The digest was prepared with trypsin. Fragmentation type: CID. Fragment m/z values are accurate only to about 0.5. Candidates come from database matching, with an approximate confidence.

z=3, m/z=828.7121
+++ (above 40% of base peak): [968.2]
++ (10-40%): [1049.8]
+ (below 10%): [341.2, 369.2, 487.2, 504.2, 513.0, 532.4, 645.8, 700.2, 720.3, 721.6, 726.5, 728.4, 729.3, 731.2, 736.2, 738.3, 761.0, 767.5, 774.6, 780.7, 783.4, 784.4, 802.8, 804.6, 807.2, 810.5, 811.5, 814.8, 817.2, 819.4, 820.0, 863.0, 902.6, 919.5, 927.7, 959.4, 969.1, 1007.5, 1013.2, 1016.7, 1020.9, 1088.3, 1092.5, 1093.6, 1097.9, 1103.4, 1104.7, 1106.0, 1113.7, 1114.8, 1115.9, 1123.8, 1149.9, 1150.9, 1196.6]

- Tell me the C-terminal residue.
  That is lysine (K).

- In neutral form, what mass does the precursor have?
  2483.114 Da; that is (m/z − 1.00728) times 3.

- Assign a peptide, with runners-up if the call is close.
  EGSLYPLSYYDGDWYGEDKVK [very high, 99%]

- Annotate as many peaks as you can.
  {"863.0": "y14^2", "968.2": "y16^2", "1049.8": "y17^2", "700.2": "y17^3", "1106.0": "y18^2", "369.2": "b4-H2O", "532.4": "b5-H2O"}